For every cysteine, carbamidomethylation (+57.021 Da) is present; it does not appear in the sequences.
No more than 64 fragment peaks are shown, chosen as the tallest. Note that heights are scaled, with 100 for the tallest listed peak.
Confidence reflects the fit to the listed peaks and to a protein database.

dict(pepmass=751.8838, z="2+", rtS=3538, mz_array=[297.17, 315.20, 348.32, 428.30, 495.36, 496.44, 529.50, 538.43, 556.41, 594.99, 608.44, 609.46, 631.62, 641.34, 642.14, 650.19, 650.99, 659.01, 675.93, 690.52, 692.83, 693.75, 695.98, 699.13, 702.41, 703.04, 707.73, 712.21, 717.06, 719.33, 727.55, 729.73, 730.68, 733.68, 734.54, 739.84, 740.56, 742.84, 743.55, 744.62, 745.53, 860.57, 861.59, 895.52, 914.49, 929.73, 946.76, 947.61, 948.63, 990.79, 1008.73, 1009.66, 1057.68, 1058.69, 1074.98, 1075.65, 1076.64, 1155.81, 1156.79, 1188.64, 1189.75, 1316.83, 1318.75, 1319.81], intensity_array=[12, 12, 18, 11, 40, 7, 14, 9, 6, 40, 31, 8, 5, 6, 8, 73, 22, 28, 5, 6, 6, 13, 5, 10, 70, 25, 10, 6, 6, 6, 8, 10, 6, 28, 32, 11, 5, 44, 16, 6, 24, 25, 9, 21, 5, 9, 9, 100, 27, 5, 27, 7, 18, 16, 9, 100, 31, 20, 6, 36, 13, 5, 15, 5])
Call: VSQIQSDHLFYR(+10.01)
Chance of being right: 99%
Other possibilities: none found
Mods: a heavy SILAC label on R12 | Theoretical neutral mass: 1501.7553 Da | Mass error: -1.5 ppm | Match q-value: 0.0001 | From protein: Phosphoribosylamine--glycine ligase (purD, P65895) | Location: 393-404 | Residues whose order the peaks leave open: none
Fragment ions:
b3-H2O	297.17
b3	315.20
y2	348.32
b4	428.30
y3	495.36
y3 isotope	496.44
y8-H2O++	529.50
b5-H2O	538.43
b5	556.41
y9++	594.99
y4	608.44
y4 isotope	609.46
y10++	659.01
y11++	702.41
y5-H2O	727.55
b7-H2O	740.56
p-H2O++	742.84
y5	745.53
y6	860.57
y6 isotope	861.59
b8	895.52
y7	947.61
y7 isotope	948.63
b9	1008.73
b9 isotope	1009.66
y8-H2O	1057.68
y8	1075.65
y8 isotope	1076.64
b10	1155.81
b10 isotope	1156.79
y9	1188.64
y9 isotope	1189.75
y10	1316.83
b11	1318.75
b11 isotope	1319.81

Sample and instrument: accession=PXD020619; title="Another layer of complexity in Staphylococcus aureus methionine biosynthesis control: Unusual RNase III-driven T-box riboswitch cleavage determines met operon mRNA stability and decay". The material is from Staphylococcus aureus subsp. aureus str. Newman. Protein cleavage by trypsin. Precursor fragmentation: CID. Fragment tolerance: 0.5 m/z.